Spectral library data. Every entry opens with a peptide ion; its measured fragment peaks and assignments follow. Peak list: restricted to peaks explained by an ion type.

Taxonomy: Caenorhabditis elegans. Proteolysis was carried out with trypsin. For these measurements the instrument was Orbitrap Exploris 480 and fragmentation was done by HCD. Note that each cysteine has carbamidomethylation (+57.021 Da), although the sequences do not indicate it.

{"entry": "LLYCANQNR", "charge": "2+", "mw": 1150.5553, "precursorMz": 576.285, "Mz": [136.075, 175.118, 199.179, 227.174, 324.100, 381.664, 463.199, 531.262, 567.278, 602.296, 762.327, 925.388, 1038.472], "RelativeIntensity": [49, 30, 72, 35, 8, 10, 11, 15, 9, 56, 77, 100, 17], "label": ["imm Y", "y1", "a2", "b2", "int YC", "y6^2", "y7^2", "y4", "parent-H2O^2", "y5", "y6", "y7", "y8"]}
Posterior probability: 99%

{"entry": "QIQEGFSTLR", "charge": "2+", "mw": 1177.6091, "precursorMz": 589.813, "Mz": [120.080, 175.118, 214.154, 224.138, 242.150, 352.199, 353.181, 389.248, 460.235, 476.278, 580.802, 623.348, 680.369, 809.416, 920.448, 937.465, 1050.544], "RelativeIntensity": [38, 29, 63, 17, 21, 14, 35, 10, 21, 39, 70, 17, 78, 52, 22, 100, 14], "label": ["imm F", "y1", "a2", "b2-H2O", "b2", "b3-H2O", "b3-NH3", "y3", "y8-H2O^2", "y4", "parent-H2O^2", "y5", "y6", "y7", "y8-NH3", "y8", "y9"]}
Posterior probability: 99%

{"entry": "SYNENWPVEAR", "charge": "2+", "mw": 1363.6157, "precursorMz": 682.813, "Mz": [136.075, 159.091, 175.118, 197.130, 216.096, 223.106, 226.080, 244.092, 246.155, 251.101, 358.134, 365.145, 375.200, 474.268, 494.186, 571.316, 674.300, 757.395, 794.314, 871.435, 1000.486, 1114.521], "RelativeIntensity": [11, 5, 8, 4, 7, 51, 5, 13, 16, 11, 7, 6, 9, 6, 6, 100, 8, 36, 4, 30, 16, 20], "label": ["imm Y", "imm W", "y1", "int PV", "int NE-CO", "a2", "int NE-H2O", "int NE", "y2", "b2", "int NEN", "b3", "y3", "y4", "b4", "y5", "parent-NH3^2", "y6", "b6", "y7", "y8", "y9"]}
Posterior probability: 99%

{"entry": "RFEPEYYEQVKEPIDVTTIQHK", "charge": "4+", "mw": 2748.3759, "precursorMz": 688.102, "Mz": [120.080, 129.102, 136.075, 147.113, 284.170, 364.204, 413.744, 433.218, 525.312, 626.362, 659.313, 683.851, 727.404, 791.372, 799.870, 822.374, 895.934, 941.490, 962.453, 985.433, 1114.487, 1341.602], "RelativeIntensity": [12, 24, 100, 11, 20, 14, 11, 19, 14, 32, 39, 11, 52, 11, 37, 51, 14, 27, 50, 17, 13, 24], "label": ["imm F", "y1-H2O", "imm Y", "y1", "y2", "y6^2", "y7^2", "b3", "y4", "y5", "b5", "parent-NH3^4", "y6", "b12-NH3^2", "b12^2", "b6", "b14-H2O^2", "y8", "b15^2", "b7", "b8", "b10"]}
Posterior probability: 99%